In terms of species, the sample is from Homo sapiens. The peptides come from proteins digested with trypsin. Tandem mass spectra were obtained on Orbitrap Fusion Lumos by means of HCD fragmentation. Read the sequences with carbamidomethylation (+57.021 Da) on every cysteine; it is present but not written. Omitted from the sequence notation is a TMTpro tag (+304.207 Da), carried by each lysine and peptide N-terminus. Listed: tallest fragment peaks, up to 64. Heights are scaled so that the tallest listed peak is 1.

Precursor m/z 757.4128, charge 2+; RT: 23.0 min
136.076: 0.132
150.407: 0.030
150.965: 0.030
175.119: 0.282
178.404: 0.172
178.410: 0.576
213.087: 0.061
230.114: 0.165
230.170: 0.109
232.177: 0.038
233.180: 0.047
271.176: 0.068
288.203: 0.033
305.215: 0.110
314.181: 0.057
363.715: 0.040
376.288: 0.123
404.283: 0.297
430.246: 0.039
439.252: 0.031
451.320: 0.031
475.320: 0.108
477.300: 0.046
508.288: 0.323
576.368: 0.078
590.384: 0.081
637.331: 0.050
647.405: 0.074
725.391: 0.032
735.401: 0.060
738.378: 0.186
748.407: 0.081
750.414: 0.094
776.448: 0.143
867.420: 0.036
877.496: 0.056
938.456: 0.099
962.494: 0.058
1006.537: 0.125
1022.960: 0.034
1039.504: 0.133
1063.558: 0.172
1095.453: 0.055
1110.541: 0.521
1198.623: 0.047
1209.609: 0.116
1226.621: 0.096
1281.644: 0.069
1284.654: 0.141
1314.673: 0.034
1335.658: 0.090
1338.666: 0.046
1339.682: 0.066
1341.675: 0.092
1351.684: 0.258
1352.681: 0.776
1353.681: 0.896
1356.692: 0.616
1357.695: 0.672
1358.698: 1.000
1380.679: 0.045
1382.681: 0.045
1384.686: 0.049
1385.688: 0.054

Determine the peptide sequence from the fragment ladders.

Converting the precursor at m/z 757.4128 (2+) to neutral mass gives 1512.811 Da.

With water plus a proton (19.018) as the starting point, the y ladder from the C-terminus reads:
y1 175.119: +156.101 = R
y2 288.203: +113.084 = L/I
y4 508.288: +220.085 = maybe G + Y; order not shown
y5 637.331: +129.043 = E
y6 738.378: +101.047 = T
y7 867.420: +129.042 = E
y8 938.456: +71.036 = A
y9 1039.504: +101.048 = T
y10 1110.541: +71.037 = A
Final y -> MH+: 403.28 = V with the terminal +304.21

b ladder (N-terminus first), start = proton (1.007):
b1 404.283: +403.276 = V with the terminal +304.21
b2 475.320: +71.037 = A
b3 576.368: +101.048 = T
b4 647.405: +71.037 = A
b5 776.448: +129.043 = E
b6 877.496: +101.048 = T
b7 1006.537: +129.041 = E
b8 1063.558: +57.021 = G
b9 1226.621: +163.063 = Y
Last b -> MH+ - H2O (whole peptide): 269.19 = maybe L/I + R; order not shown

Assigned peptide VATAETEGYLR, theoretical mass 1512.811 Da. The masses do not tell L from I, so that choice is not read from the ladders.

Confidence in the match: 99%
Peaks accounted for: 1110.541 is y10, 508.288 is y4, 404.283 is b1, 175.119 is y1, 738.378 is y6, 1063.558 is b8, 776.448 is b5, 1039.504 is y9, 136.076 is immonium Y, 1006.537 is b7, 376.288 is a1, 305.215 is intact tag, 475.320 is b2, 938.456 is y8, 1226.621 is b9, 748.407 is p-18^2+, 576.368 is b3, 647.405 is b4, 271.176 is y2-17, 877.496 is b6, 637.331 is y5, 1198.623 is a9, 867.420 is y7, 288.203 is y2